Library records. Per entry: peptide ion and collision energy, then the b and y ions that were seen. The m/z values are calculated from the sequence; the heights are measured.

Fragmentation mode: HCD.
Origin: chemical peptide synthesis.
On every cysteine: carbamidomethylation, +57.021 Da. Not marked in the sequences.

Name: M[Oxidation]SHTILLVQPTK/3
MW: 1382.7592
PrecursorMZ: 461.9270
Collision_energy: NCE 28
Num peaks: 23
147.113 9 y_1
237.094 1 b_4++
237.140 1 y_4++
248.160 9 y_2
286.674 6 y_5++
293.636 4 b_5++
343.216 5 y_6++
345.213 100 y_3
350.178 6 b_6++
372.134 4 b_3
399.758 1 y_7++
406.720 4 b_7++
473.181 16 b_4
473.272 20 y_4
568.810 1 b_10++
572.340 70 y_5
586.265 50 b_5
685.424 53 y_6
699.349 67 b_6
798.508 16 y_7
812.433 35 b_7
911.502 4 b_8
1012.640 1 y_9

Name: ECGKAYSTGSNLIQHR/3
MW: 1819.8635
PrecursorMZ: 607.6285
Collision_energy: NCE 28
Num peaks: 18
175.119 30 y_1
277.164 9 y_4++
290.081 17 b_2
312.178 36 y_2
390.727 17 y_6++
434.243 15 y_7++
440.236 87 y_3
462.754 16 y_8++
513.278 15 y_9++
546.234 11 b_5
553.320 100 y_4
634.782 24 b_12++
638.326 17 y_11++
666.405 37 y_5
673.844 34 y_12++
766.402 61 y_14++
780.448 33 y_6
1155.474 19 b_11

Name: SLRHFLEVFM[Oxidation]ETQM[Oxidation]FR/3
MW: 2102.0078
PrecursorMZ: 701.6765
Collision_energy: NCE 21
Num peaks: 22
175.119 9 y_1
377.722 10 b_6++
442.243 44 b_7++
469.223 10 y_3
487.707 25 y_7++
491.777 100 b_8++
561.241 35 y_8++
565.311 75 b_9++
597.281 12 y_4
610.776 16 y_9++
638.829 86 b_10++
675.297 12 y_10++
698.329 49 y_5
703.350 59 b_11++
753.874 37 b_12++
827.372 60 y_6
883.478 27 b_7
891.421 15 b_14++
964.955 16 b_15++
974.407 51 y_7
982.547 46 b_8
1121.475 28 y_8

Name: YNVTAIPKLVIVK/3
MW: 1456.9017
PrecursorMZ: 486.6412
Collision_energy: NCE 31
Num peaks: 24
147.113 23 y_1
246.181 15 y_2
278.114 51 b_2
286.213 1 y_5++
350.260 1 y_6++
359.265 8 y_3
377.182 3 b_3
398.786 55 y_7++
455.328 11 y_8++
458.334 7 y_4
478.230 1 b_4
490.847 13 y_9++
541.371 41 y_10++
549.267 3 b_5
571.418 12 y_5
590.905 36 y_11++
647.926 25 y_12++
662.351 1 b_6
699.513 7 y_6
796.565 100 y_7
909.650 9 y_8
980.687 12 y_9
1081.734 16 y_10
1099.651 1 b_10

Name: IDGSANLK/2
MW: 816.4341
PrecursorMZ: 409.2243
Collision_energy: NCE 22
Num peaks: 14
147.113 1 y_1
229.118 31 b_2
260.197 2 y_2
286.140 2 b_3
295.169 1 y_6++
352.682 1 y_7++
373.172 1 b_4
374.240 2 y_3
445.277 5 y_4
532.309 3 y_5
558.252 2 b_6
589.330 79 y_6
671.336 1 b_7
704.357 100 y_7